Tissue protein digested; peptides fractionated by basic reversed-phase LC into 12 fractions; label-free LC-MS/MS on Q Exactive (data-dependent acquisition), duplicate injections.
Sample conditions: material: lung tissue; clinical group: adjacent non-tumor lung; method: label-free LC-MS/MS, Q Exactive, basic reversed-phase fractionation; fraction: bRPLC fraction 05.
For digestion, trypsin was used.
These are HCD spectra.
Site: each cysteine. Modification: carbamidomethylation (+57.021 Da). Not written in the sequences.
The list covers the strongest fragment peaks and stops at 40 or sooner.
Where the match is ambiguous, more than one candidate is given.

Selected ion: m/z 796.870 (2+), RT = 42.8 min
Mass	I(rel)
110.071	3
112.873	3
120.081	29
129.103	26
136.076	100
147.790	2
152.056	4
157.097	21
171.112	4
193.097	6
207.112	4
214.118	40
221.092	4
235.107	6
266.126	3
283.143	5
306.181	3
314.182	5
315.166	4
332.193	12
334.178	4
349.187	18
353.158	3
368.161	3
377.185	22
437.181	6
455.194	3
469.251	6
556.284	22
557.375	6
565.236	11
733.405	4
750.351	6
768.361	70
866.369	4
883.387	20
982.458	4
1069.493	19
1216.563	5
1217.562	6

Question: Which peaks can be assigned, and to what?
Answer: 332.193 -> y3; 469.251 -> y4; 556.284 -> y5; 768.361 -> y7; 883.387 -> y8; 982.458 -> y9; 1069.493 -> y10; 1216.563 -> y11; 157.097 -> b1; 214.118 -> b2; 377.185 -> b3; 314.182 -> y3-H2O; 315.166 -> y3-NH3; 750.351 -> y7-H2O; 866.369 -> y8-NH3; 129.103 -> a1; 349.187 -> a3; 193.097 -> internal GY-CO; 207.112 -> internal FS-CO; 221.092 -> internal GY; 235.107 -> internal FS; 266.126 -> internal HQ; 334.178 -> internal FSV; 353.158 -> internal SHQ; 368.161 -> internal GYF; 455.194 -> internal GYFS; 565.236 -> internal PDSHQ; 110.071 -> immonium H; 120.081 -> immonium F; 136.076 -> immonium Y; 1217.562 -> y11 iso1

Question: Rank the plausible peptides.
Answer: (+43.01)-LGYFSVDPDSHQGK [high]

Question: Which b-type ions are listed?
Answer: b1, b2 and b3.

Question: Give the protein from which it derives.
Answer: Glutamine--tRNA ligase (QARS1, P47897), residues 746 to 759.

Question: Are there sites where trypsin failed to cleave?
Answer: Zero.

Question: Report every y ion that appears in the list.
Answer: y3, y4, y5, y7, y8, y9, y10 and y11.